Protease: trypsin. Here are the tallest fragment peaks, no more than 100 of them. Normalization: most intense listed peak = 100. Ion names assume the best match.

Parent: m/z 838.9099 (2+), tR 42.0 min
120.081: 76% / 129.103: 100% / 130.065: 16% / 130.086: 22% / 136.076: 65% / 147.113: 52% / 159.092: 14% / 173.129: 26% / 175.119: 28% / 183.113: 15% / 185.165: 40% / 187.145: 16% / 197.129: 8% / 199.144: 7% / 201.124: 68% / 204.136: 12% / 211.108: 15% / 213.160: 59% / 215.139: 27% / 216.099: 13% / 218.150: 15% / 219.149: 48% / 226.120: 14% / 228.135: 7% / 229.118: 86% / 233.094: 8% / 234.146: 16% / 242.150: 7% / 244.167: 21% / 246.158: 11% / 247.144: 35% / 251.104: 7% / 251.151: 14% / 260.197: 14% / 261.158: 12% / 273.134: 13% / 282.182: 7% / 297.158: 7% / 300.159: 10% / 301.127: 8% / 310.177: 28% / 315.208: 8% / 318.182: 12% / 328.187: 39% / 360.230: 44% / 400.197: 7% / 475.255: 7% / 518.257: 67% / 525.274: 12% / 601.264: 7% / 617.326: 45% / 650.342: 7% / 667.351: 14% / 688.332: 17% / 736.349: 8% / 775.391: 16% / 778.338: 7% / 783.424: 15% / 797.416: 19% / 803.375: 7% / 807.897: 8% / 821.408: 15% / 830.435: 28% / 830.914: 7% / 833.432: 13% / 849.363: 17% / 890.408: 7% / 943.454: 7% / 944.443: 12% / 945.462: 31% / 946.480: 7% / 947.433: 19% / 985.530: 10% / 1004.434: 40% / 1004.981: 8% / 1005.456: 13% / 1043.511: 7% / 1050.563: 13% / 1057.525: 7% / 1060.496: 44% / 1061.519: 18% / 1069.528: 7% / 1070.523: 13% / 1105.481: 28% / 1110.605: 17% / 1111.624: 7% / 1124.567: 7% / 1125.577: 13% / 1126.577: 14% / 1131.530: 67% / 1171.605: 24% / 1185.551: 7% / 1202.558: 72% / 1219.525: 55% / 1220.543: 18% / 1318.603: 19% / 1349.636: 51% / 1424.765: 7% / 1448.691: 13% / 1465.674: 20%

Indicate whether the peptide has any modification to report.
None.

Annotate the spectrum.
mz,ion
147.113,y1
218.150,y2
518.257,y5
830.435,y8
945.462,y9
1131.530,y11
1202.558,y12
1349.636,y13
1448.691,y14
229.118,b2
328.187,b3
475.255,b4
617.326,b6
1060.496,b10
129.103,y1-H2O
130.086,y1-NH3
211.108,b2-H2O
310.177,b3-H2O
201.124,a2
318.182,int(VFA)
120.081,imm(F)

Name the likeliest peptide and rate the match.
EVVFAADDNVVGENAK
Chance of being right: 0.99
Not ruled out: -